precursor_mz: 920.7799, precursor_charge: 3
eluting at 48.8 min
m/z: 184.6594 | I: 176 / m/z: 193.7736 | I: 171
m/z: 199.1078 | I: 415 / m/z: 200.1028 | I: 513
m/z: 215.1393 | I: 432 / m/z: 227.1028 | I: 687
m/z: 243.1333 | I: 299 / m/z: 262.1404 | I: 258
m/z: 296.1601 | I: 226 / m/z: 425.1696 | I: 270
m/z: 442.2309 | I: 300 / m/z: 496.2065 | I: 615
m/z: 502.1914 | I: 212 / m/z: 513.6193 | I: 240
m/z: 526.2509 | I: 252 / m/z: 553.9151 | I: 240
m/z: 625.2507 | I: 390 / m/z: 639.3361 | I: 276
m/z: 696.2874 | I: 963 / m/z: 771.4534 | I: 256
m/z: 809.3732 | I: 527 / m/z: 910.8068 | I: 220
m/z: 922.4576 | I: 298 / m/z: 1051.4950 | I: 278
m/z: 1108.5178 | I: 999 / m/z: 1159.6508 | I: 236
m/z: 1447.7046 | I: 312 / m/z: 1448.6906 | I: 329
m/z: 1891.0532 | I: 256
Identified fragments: 262.14 y2, 425.17 y3, 496.21 y4, 625.25 y5, 696.29 y6, 809.37 y7, 922.46 y8, 1051.50 y9, 526.25 y9++, 1108.52 y10, 1447.70 y13, 243.13 b2, 442.23 b4, 296.16 b3-H2O, 215.14 a2, 199.11 internal-PE-CO, 200.10 internal-AQ, 227.10 internal-PE, 639.34 internal-PEIGEL
Ranking: {"EIAQVGTISANNDPEIGELIAEAM[Dioxidation]DK": "toss-up, 40%"}

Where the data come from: Taxonomy: Chlorobaculum tepidum TLS. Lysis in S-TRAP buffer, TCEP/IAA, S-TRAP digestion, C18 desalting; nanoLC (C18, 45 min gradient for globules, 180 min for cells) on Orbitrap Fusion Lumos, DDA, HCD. Experimental condition: material: extracellular sulfur globules; time: 20 hours post incubation. Digested with trypsin. Fragmentation type: HCD.